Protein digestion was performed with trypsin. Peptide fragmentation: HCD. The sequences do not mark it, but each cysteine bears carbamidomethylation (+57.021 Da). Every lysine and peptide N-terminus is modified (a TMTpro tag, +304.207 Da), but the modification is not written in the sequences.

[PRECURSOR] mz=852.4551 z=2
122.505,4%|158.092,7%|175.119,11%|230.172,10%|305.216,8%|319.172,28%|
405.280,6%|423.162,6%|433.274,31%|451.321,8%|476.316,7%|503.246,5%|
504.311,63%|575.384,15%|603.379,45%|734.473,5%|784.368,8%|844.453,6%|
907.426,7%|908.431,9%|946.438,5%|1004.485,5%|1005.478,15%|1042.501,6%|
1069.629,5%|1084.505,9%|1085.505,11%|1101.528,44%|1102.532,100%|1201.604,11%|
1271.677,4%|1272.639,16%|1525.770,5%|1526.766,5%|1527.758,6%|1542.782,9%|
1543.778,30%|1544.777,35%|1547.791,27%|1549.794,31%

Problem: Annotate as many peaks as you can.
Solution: 158.092: y1-NH3 | 175.119: y1 | 305.216: tag ion | 319.172: y3 | 405.280: a1 | 433.274: b1 | 476.316: a2 | 504.311: b2 | 575.384: a3 | 603.379: b3 | 907.426: y9 | 1004.485: y10 | 1084.505: y11-NH3 | 1085.505: y11-NH3 isotope | 1101.528: y11

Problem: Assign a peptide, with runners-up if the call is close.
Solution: QAVPPPAGFTDSGR
Probability correct: 99%

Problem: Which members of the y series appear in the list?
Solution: y1, y3, y9, y10 and y11.

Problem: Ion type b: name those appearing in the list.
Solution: b1, b2 and b3.

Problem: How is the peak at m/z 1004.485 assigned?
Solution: You are looking at y10 at m/z 1004.485, which corresponds to the last 10 residues (PPAGFTDSGR), charge 1+.